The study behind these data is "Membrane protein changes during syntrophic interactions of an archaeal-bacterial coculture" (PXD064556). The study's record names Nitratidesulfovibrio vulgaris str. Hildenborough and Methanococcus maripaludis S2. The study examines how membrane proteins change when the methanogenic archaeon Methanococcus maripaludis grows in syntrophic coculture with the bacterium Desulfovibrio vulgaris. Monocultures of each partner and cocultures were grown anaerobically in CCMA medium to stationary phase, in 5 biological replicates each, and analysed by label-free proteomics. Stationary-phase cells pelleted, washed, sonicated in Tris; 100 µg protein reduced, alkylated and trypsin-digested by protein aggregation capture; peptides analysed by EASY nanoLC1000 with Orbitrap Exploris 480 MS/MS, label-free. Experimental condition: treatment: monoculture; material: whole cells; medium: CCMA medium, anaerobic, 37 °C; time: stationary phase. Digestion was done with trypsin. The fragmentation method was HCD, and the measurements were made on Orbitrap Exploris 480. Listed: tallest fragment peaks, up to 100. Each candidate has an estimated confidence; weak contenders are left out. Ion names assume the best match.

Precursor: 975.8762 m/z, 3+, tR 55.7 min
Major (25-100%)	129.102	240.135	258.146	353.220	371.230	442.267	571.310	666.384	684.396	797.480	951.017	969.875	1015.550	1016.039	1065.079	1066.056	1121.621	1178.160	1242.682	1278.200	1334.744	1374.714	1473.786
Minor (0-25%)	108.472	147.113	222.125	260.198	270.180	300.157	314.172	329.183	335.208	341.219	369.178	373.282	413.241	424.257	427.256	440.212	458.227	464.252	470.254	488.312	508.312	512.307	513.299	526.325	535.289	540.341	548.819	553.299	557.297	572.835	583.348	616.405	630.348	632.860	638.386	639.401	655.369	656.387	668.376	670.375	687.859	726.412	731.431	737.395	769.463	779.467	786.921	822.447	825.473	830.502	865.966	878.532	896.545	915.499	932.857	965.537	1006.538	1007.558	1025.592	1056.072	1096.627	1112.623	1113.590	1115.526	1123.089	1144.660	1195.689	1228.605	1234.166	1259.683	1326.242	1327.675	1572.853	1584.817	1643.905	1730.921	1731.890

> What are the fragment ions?
y21++ (1121.621), b2-H2O (240.135), y20++ (1065.079), b3 (371.230), y24++ (1278.200), y22++ (1178.160), y1-H2O (129.102), y25++ (1334.744), y23++ (1242.682), precursor-H2O+++ (969.875), b6 (684.396), b2 (258.146), b4 (442.267), b6-H2O (666.384), b5 (571.310), y12 (1374.714), y13 (1473.786), b7 (797.480), y18++ (951.017), b3-H2O (353.220), b5-H2O (553.299), y5 (616.405), y16++ (865.966), internal LAE (314.172), internal LAEI (427.256), y16 (1730.921), y11 (1259.683), y3 (373.282), y17++ (915.499), b7-H2O (779.467), b8 (896.545), b4-H2O (424.257), b9 (1025.592), b10 (1096.627), y14 (1572.853), y1 (147.113), y7 (830.502), y10 (1144.660), y26+++ (932.857), internal IVEA (413.241), y6 (731.431), y2 (260.198), y15++ (822.447), y4 (488.312), b12-H2O++ (632.860), b11 (1195.689), internal AVSA (329.183), y13++ (737.395), b8-H2O (878.532), internal VEA (300.157), y11++ (630.348), y10++ (572.835), internal VDKD (458.227), y23-NH3++ (1234.166), internal AVV (270.180), y19-H2O++ (1006.538), y12++ (687.859), b13-H2O++ (668.376), b9++ (513.299), y20-H2O++ (1056.072), y9++ (508.312), b10++ (548.819)

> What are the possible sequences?
EKLAEIIVEAVSAVVDDEGKVDKDLIK
How sure: firm
Runners-up: n/a